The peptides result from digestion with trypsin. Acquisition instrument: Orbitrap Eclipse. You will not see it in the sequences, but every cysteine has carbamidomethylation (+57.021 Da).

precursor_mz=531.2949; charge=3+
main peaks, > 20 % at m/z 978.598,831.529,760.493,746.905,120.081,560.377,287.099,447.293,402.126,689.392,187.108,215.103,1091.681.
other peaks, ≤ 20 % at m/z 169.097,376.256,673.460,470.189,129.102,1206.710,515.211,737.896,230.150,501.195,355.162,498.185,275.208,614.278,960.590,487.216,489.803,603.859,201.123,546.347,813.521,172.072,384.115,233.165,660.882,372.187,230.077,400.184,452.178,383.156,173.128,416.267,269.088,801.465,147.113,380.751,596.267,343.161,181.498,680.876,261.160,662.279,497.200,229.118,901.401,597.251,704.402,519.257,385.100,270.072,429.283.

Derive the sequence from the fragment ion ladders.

The 3+ precursor ion, m/z 531.2949, has neutral mass 1590.863 Da.

The y ladder begins at 19.018 (water plus a proton) and is read from the C-terminus:
y1 147.113: +128.095 = K
y2 275.208: +128.095 = K
y3 376.256: +101.048 = T
y4 447.293: +71.037 = A
y5 560.377: +113.084 = L/I
y6 673.460: +113.083 = L/I
y7 760.493: +87.033 = S
y8 831.529: +71.036 = A
y9 978.598: +147.069 = F
y10 1091.681: +113.083 = L/I
y11 1206.710: +115.029 = D
What is left from the last y ion to MH+: 385.16 = a stretch of undetermined residues

From a start of one proton (1.007), the b ions read from the N-terminal end:
b2 215.103: +214.096 = a gap, perhaps D + V
b 501.195: +286.092 = a stretch of undetermined residues
b 614.278: +113.083 = L/I

The complement of y 1206.710 lies 171.06 from b 215.103: a gap, perhaps G + N

From these steps alone: <gap 214.096><gap 171.06>DLFASLLATKK. Read L as L or I.

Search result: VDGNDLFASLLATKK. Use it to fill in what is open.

214.096: VD, 214.095 by calculation
171.06: GN, 171.064 by calculation
Its calculated mass is 1590.862 Da, and the precursor gives 1590.863.

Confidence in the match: almost certain, 99%
Ion assignments: y9 at 978.60 | y8 at 831.53 | y7 at 760.49 | y14++ at 746.91 | imm(F) at 120.08 | y5 at 560.38 | DGN internal at 287.10 | y4 at 447.29 | DGND internal at 402.13 | y13++ at 689.39 | a2 at 187.11 | b2 at 215.10 | y10 at 1091.68 | y3 at 376.26 | y6 at 673.46 | y1-H2O at 129.10 | y11 at 1206.71 | y14-H2O++ at 737.90 | TK internal at 230.15 | b5 at 501.20 | y2 at 275.21 | b6 at 614.28 | y9-H2O at 960.59 | y9++ at 489.80 | y11++ at 603.86 | SL internal at 201.12 | y10++ at 546.35 | y8-H2O at 813.52 | GN internal at 172.07 | LF-CO internal at 233.17 | y12++ at 660.88 | ND internal at 230.08 | GNDL internal at 400.18 | SL-CO internal at 173.13 | y8++ at 416.27 | y1 at 147.11 | y7++ at 380.75 | b6-H2O at 596.27 | NDL internal at 343.16 | y13-NH3++ at 680.88 | LF internal at 261.16 | DL internal at 229.12 | b9-H2O at 901.40 | b6-NH3 at 597.25 | y4-H2O at 429.28